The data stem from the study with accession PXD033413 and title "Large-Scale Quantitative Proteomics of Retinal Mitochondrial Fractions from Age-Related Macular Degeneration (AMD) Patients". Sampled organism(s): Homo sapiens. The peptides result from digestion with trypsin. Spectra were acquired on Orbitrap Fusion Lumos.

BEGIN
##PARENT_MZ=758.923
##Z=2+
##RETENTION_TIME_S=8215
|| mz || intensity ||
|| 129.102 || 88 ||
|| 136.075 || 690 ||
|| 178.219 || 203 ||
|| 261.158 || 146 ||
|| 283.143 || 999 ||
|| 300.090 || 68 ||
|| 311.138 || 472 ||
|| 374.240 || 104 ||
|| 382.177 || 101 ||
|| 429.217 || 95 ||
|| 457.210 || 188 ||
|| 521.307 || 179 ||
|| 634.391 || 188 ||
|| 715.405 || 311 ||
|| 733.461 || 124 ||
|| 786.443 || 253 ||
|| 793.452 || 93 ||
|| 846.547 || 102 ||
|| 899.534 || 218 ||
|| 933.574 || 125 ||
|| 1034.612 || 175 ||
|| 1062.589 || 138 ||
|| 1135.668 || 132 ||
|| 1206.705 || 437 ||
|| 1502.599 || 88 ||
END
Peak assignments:
m/z 261.158: y2
m/z 374.240: y3
m/z 521.307: y4
m/z 634.391: y5
m/z 733.461: y6
m/z 846.547: y7
m/z 933.574: y8
m/z 1034.612: y9
m/z 1135.668: y10
m/z 1206.705: y11
m/z 311.138: b2
m/z 382.177: b3
m/z 129.102: y1-H2O
m/z 283.143: a2
m/z 136.075: immonium Y
Call: YFATTSIVLFLNK [99%]
Calculated mass: 1515.8337 Da
Bonds covered: 10 of 12
Protein match: Guanine nucleotide-binding protein G(t) subunit alpha-1 (GNAT1, P11488)
Protein's organism: Homo sapiens
Observed mass: 1515.831 Da